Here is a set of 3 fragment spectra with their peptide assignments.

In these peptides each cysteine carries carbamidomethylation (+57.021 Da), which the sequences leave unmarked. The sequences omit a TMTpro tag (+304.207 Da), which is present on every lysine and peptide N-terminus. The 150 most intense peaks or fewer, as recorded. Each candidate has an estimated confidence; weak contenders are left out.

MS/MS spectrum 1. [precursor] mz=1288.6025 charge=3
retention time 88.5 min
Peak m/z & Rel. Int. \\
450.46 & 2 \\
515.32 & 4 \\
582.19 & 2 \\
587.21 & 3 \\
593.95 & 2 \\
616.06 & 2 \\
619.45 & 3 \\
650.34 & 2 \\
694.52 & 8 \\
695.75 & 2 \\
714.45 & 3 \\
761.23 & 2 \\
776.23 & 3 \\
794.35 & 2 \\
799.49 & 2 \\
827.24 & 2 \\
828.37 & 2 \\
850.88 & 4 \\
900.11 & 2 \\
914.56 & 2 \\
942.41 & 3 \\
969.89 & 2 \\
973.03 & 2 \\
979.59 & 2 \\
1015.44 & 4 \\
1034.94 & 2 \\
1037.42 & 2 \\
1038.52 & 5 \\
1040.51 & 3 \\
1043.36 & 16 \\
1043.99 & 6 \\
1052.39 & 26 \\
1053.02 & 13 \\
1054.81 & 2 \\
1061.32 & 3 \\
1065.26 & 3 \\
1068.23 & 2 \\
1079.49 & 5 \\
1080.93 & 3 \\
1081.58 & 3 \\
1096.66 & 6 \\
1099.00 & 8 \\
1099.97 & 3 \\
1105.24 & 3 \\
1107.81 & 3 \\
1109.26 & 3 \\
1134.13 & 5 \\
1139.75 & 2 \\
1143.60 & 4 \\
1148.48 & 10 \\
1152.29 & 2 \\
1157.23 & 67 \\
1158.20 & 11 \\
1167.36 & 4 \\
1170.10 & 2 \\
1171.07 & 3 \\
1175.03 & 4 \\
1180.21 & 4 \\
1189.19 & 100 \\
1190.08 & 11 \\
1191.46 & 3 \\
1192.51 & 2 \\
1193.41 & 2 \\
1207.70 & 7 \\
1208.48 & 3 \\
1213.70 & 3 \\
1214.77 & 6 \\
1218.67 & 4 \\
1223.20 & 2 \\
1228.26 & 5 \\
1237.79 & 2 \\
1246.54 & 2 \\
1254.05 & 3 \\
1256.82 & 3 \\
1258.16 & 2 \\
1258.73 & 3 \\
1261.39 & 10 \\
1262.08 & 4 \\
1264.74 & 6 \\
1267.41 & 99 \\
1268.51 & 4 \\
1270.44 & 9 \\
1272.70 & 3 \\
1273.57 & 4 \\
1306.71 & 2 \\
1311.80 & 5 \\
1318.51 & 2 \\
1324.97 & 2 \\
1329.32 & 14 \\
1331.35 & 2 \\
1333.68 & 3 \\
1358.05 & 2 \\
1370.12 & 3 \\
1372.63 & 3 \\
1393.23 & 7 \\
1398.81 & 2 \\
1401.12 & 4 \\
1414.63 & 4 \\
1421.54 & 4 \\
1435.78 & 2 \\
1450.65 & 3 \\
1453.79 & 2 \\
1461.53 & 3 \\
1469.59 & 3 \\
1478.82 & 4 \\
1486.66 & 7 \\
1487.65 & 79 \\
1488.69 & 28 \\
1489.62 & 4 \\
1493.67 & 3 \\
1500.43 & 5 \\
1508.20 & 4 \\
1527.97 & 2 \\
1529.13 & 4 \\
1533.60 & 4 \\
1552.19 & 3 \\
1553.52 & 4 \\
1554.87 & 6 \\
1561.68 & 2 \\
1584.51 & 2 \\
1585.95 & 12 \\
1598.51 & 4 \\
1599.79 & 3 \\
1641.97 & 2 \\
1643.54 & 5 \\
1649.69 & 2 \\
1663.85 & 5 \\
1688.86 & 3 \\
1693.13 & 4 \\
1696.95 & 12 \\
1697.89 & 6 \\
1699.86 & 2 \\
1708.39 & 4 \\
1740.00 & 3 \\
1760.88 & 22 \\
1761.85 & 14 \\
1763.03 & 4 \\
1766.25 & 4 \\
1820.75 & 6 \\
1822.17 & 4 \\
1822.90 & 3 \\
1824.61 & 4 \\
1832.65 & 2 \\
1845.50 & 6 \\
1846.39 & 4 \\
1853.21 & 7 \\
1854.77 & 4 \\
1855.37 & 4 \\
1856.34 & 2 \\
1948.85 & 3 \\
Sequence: SSSQPSSCCSDPSKPGGNVEGATQSLAEQM[Oxidation]R
Reliability: 0.99
Other contenders: none
Peak assignments: 1189.19 [y20(2+)], 1267.41 [b9-H2O], 1487.65 [b11], 1488.69 [b11 13C], 1052.39 [b14(2+)], 1760.88 [y17], 1329.32 [b20(2+)], 1761.85 [y17 13C], 1585.95 [y27(2+)], 694.52 [b4], 1207.70 [y11], 1079.49 [y9], 1663.85 [y16], 1372.63 [b10], 1435.78 [y13], 650.34 [y5]

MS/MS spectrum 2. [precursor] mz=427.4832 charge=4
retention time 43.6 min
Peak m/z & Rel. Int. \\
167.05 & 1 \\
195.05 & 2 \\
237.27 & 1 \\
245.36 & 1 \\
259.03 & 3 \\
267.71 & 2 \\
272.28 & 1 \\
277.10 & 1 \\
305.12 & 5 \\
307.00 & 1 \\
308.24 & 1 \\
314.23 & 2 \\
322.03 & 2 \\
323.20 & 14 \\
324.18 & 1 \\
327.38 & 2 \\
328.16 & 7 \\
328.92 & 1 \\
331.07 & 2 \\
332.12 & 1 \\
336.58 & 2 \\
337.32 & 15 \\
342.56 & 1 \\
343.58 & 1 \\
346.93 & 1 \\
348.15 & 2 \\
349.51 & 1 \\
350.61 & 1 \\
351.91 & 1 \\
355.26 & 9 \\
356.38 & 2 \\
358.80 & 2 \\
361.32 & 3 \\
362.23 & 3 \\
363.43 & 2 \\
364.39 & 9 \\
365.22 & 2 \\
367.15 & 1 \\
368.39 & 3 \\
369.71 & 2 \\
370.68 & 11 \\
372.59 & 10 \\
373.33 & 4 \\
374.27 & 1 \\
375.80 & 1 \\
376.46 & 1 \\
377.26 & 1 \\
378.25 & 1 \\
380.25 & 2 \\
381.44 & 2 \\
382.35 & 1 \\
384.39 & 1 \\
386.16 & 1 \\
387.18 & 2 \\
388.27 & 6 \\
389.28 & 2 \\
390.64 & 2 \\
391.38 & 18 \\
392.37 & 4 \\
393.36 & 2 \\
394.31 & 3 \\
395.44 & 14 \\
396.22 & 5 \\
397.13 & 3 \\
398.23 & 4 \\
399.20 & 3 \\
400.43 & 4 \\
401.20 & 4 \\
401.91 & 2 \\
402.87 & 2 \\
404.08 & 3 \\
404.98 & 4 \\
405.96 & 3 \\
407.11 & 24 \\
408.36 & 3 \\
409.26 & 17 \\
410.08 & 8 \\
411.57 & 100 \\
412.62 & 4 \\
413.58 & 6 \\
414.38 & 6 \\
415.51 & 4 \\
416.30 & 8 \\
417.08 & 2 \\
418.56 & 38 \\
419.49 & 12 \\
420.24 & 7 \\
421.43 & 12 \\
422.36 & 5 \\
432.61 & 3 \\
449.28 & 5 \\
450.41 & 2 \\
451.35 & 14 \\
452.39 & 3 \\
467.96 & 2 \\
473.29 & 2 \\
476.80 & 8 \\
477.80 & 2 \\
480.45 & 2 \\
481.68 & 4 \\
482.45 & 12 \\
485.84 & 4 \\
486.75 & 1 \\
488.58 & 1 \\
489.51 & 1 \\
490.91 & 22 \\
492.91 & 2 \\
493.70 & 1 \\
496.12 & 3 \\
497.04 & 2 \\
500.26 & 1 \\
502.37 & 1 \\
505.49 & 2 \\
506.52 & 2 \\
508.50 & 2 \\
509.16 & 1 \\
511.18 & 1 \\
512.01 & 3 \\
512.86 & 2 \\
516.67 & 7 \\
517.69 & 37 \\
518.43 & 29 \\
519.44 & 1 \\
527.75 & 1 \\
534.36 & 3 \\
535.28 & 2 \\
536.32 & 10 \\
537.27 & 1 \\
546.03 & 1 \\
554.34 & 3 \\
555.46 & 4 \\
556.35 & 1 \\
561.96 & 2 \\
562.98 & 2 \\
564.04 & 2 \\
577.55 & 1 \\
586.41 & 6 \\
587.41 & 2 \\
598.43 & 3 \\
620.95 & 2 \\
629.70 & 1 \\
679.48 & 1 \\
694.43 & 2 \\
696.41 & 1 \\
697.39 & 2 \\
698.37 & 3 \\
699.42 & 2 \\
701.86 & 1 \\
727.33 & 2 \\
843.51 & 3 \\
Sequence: GSSHAVHEM[Oxidation]K
Reliability: 0.99
Other contenders: none
Peak assignments: 517.69 [y6(2+)], 490.91 [b7(2+)], 391.38 [y7(3+)], 337.32 [b4(2+)], 451.35 [y1], 482.45 [y5(2+)], 370.68 [b8(3+)], 372.59 [b5(2+)], 536.32 [b3], 449.28 [b2], 598.43 [y2], 843.51 [b6], 452.39 [y1 13C], 537.27 [b3 13C]

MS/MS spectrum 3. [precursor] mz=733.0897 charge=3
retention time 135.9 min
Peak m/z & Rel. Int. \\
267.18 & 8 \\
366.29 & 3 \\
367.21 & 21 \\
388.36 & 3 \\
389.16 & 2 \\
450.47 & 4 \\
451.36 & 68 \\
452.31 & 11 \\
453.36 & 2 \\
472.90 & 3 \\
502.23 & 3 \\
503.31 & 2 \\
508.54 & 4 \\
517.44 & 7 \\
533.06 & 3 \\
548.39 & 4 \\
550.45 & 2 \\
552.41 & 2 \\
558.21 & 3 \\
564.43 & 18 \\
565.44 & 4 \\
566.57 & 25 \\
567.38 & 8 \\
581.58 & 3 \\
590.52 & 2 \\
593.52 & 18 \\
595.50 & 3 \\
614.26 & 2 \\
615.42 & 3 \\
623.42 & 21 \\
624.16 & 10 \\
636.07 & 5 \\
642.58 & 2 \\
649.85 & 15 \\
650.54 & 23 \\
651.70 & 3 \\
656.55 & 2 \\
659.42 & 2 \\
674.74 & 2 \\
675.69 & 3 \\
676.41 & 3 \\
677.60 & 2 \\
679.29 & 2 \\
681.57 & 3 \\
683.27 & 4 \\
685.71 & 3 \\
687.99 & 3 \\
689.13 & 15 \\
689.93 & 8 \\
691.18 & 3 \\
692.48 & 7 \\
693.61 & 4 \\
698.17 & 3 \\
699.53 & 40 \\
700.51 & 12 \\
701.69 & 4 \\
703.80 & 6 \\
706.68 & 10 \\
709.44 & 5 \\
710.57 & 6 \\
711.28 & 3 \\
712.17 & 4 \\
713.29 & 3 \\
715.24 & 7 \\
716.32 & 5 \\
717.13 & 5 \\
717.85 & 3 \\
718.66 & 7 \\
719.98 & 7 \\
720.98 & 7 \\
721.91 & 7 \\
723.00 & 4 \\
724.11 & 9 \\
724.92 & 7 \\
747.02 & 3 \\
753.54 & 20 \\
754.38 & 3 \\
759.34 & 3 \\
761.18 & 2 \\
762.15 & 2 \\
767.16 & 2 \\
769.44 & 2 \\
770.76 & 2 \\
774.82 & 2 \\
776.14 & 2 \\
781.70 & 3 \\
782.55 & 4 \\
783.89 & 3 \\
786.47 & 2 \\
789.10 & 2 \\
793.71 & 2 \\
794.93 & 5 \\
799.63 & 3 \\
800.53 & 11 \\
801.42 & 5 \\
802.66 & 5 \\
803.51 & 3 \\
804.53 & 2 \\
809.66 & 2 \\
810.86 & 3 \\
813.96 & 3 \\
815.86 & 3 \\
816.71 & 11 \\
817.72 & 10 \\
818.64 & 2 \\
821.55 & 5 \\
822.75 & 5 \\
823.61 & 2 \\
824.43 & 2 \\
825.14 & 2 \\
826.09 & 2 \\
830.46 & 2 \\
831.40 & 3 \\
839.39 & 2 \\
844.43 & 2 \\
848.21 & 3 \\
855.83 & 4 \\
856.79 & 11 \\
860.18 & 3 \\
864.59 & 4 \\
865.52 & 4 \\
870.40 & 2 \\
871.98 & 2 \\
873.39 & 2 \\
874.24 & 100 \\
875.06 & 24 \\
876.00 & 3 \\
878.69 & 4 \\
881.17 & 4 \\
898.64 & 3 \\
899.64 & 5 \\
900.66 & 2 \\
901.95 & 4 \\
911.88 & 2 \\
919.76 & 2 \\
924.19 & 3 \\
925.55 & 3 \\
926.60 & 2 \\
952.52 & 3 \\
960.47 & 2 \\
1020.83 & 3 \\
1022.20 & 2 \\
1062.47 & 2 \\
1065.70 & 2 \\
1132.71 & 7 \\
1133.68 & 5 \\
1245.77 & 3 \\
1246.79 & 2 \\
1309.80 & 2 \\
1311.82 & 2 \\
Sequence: EIEATNAVLMEQIK
Reliability: 0.99
Other contenders: none
Peak assignments: 874.24 [b13(2+)], 451.36 [y1], 566.57 [b8(2+)], 623.42 [b9(2+)], 753.54 [b11(2+)], 564.43 [y2], 689.13 [b10(2+)], 452.31 [y1 13C], 1132.71 [b8], 692.48 [y3], 1133.68 [b8 13C], 821.55 [y4], 565.44 [y2 13C], 693.61 [y3 13C], 952.52 [y5], 1245.77 [b9], 676.41 [b3], 1065.70 [y6], 1246.79 [b9 13C]

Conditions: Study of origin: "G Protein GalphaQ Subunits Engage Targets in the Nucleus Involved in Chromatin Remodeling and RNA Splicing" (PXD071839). Taxon: Homo sapiens. Conditions of this sample: strain: HEK293A; material: cells; extract: streptavidin pulldown of biotinylated proteins; multiplexed conditions: Galphaq(Q209L)-TurboID, Galphaq(wild type)-TurboID, TurboID-CaaX control. The protein sample was treated with trypsin for digestion. Acquisition details: instrument Orbitrap Fusion, fragmentation CID. MS2 resolution: low (0.5 m/z tolerance).